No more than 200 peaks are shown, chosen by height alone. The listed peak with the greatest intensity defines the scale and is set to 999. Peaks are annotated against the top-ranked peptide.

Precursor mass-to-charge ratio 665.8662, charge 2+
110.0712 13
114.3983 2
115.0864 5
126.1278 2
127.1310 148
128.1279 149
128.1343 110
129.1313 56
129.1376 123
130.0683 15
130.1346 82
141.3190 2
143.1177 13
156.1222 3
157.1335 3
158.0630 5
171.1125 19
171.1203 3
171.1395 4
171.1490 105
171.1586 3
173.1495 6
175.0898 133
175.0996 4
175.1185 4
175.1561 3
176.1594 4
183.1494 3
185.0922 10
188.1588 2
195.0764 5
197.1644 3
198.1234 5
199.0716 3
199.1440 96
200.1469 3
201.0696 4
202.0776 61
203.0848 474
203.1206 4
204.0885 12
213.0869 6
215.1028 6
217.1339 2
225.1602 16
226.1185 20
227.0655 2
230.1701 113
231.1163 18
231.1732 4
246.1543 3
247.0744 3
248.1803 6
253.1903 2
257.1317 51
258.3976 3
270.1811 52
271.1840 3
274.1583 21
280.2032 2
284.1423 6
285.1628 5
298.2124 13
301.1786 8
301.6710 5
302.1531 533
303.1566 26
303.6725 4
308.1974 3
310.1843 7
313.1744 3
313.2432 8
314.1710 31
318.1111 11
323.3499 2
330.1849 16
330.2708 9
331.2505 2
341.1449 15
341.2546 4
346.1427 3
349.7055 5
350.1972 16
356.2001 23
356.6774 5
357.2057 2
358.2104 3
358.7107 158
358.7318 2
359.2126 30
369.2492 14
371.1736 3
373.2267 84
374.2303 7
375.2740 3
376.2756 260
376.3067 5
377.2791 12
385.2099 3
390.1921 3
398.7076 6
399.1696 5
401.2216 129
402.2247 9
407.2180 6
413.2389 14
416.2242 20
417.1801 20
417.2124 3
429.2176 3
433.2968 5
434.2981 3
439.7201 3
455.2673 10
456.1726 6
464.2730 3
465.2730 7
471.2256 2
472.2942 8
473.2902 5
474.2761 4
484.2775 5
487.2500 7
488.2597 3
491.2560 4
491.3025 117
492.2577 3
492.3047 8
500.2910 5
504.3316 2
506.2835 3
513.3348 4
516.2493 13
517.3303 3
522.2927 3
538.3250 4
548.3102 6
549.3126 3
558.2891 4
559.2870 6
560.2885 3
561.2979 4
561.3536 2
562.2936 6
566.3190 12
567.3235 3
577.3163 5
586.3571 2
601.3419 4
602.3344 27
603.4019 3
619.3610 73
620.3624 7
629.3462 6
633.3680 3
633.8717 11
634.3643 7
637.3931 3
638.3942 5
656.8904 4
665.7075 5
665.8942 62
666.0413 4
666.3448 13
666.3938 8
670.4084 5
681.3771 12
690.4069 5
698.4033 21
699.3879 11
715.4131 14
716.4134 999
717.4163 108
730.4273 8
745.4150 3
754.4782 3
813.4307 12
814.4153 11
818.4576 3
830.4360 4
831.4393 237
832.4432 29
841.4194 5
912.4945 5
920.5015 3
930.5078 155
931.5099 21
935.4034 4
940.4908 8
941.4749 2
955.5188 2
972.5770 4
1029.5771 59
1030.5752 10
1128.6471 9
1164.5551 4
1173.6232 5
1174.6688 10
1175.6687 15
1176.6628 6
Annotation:
- y4, 716.4134
- b3, 302.1531
- b2, 203.0848
- y1, 376.2756
- y5, 831.4393
- y6, 930.5078
- reporter, 128.1279
- reporter, 127.1310
- a2, 175.0898
- b4, 401.2216
- reporter, 129.1376
- y2, 491.3025
- cleaved tag, 230.1701
- reporter, 128.1343
- y4 M+1, 717.4163
- int VV-CO, 171.1490
- int VV, 199.1440
- a4, 373.2267
- reporter, 130.1346
- y3, 619.3610
- y7, 1029.5771
- reporter, 129.1313
- int AVV, 270.1811
- int VVD, 314.1710
- y5 M+1, 832.4432
- y3-NH3, 602.3344
- b3 M+1, 303.1566
- a3, 274.1583
- y6 M+1, 931.5099
- y4-H2O, 698.4033
- int PQ, 226.1185
- y5^2, 416.2242
- int AV, 171.1125
- int DPQ, 341.1449
- int VVVD, 413.2389
- int AVVV, 369.2492
- int VVV, 298.2124
- int AV-CO, 143.1177
- b2 M+1, 204.0885
- y1 M+1, 377.2791
- y5-H2O, 813.4307
- y5-NH3, 814.4153
- y4-NH3, 699.3879
- int DP-CO, 185.0922
- y7 M+1, 1030.5752
- y8, 1128.6471
- b4 M+1, 402.2247
- a5, 472.2942
- y2 M+1, 492.3047
- y3 M+1, 620.3624
- a4 M+1, 374.2303
- y5-H2O^2, 407.2180
- int DP, 213.0869
- int VD, 215.1028
- int DPQD, 456.1726
- b3-H2O, 284.1423
- y6-H2O, 912.4945
- b5, 500.2910
- y2-H2O, 473.2902
- int PQ-CO, 198.1234
- cleaved tag M+1, 231.1732
- y2-NH3, 474.2761
- y7-H2O^2, 506.2835
- int AVV M+1, 271.1840
- int VV M+1, 200.1469
- reporter, 126.1278
Best candidate: MAVVVDPQDK[+229.1629], 0.99
Mods: a TMT 6/10/11-plex tag on K10 | Calculated monoisotopic mass: 1329.7165 Da | Precursor mass error: +1.0 ppm | Neutral mass: 1329.718 Da

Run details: Derived from Chryseobacterium sp. P567. Experimental condition: strain: WX1; material: cells; time: 24 h; medium: doxycycline degradation medium. The enzyme used for digestion was trypsin. Precursors were fragmented using HCD; instrument: Orbitrap Exploris 480.